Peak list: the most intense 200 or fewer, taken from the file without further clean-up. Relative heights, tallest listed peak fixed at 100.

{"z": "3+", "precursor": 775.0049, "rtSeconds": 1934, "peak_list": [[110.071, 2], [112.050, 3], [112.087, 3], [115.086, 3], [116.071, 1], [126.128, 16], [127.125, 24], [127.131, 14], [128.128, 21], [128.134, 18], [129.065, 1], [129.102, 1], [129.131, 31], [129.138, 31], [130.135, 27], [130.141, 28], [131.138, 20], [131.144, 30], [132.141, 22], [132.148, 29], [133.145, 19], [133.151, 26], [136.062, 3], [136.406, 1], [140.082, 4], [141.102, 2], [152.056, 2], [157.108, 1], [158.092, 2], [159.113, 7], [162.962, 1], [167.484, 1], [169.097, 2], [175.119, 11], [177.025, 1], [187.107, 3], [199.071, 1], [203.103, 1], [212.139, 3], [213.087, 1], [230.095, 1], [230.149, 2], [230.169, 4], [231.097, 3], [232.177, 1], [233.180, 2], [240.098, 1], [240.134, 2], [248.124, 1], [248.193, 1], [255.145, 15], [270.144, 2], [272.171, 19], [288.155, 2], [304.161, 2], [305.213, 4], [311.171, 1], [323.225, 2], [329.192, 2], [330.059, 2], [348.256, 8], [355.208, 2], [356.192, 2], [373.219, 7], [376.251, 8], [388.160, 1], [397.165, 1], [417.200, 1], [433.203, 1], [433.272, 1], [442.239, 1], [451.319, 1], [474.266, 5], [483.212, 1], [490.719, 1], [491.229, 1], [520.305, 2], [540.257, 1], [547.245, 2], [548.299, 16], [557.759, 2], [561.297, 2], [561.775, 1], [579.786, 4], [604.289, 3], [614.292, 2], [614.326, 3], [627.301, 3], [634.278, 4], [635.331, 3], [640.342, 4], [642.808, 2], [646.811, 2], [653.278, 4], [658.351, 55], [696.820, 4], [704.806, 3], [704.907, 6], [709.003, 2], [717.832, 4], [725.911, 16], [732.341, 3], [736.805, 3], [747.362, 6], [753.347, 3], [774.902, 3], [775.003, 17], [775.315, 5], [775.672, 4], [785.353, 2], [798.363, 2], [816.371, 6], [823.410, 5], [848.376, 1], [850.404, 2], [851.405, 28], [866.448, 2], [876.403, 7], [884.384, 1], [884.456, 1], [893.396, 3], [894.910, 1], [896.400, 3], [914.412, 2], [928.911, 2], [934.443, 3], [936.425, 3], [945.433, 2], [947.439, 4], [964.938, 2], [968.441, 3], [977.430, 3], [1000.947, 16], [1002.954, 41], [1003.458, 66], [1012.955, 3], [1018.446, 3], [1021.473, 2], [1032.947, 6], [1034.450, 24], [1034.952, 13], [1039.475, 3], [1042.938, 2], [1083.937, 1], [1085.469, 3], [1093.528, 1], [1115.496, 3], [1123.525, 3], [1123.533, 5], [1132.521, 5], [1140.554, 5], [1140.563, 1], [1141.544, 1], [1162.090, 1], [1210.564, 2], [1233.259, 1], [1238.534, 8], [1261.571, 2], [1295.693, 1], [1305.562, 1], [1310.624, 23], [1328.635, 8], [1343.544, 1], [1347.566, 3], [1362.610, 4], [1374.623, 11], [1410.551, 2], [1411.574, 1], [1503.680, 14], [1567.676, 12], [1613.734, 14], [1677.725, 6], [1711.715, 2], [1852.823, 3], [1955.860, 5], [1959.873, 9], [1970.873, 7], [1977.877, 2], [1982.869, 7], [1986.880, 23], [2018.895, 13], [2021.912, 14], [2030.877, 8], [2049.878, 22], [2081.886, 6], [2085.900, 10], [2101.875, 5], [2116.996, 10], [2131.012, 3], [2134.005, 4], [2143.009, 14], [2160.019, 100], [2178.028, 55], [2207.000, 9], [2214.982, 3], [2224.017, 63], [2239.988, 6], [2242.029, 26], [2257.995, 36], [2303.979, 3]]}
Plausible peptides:
* [TMTpro]-AGDSTDM[Oxidation]SPC[Carbamidomethyl]RS[Phospho]PSTTPR: 0.98
Chemical formula: C82[13C]7H149N26[15N]2O38PS2
Intensity explained: 40%
Backbone bonds with an ion: 13 of 17
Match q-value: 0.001
Observed mass: 2321.993 Da
Peak assignments: 175.119 -> y1+, 272.171 -> y2+, 373.219 -> y3+, 474.266 -> y4+, 561.297 -> y5+, 658.351 -> y6+, 491.229 -> y8++, 1238.534 -> y10+, 736.805 -> y12++, 376.251 -> b1+, 433.272 -> b2+, 548.299 -> b3+, 635.331 -> b4+, 851.405 -> b6+, 1085.469 -> b8+, 157.108 -> y1-H2O+, 158.092 -> y1-NH3+, 255.145 -> y2-NH3+, 355.208 -> y3-H2O+, 356.192 -> y3-NH3+, 640.342 -> y6-H2O+, 442.239 -> y8-H3PO4++, 1140.554 -> y10-H3PO4+, 614.292 -> y11-H3PO4++, 1374.623 -> y12-H3PO4+, 704.806 -> y12-CH4SO++, 1677.725 -> y15-H3PO4+, 1711.715 -> y15-CH4SO+, 934.443 -> b7-CH4SO+, 1021.473 -> b8-CH4SO+, 1567.676 -> b12-H3PO4+, 1852.823 -> b15-H3PO4+, 977.430 -> b16-H3PO4++, 348.256 -> a1+, 520.305 -> a3+, 823.410 -> a6+, 775.003 -> precursor+++, 112.087 -> R-NH3 immonium, 305.213 -> intact tag, 126.128 -> reporter, 127.125 -> reporter, 127.131 -> reporter, 128.128 -> reporter, 128.134 -> reporter, 129.131 -> reporter, 129.138 -> reporter, 130.135 -> reporter, 130.141 -> reporter, 131.138 -> reporter, 131.144 -> reporter, 132.141 -> reporter, 132.148 -> reporter, 133.145 -> reporter, 133.151 -> reporter

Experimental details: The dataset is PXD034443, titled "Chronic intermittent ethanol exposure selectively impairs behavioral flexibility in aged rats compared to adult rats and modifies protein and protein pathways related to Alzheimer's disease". This sample is of Rattus norvegicus origin. Recorded for this sample: material: hippocampus; time: aged (70 weeks old at start); extract: phosphopeptide enrichment; tmt mix: ethanol gavage and water gavage rats; fraction: 11. Cleaved with trypsin. The instrument used was Q Exactive HF.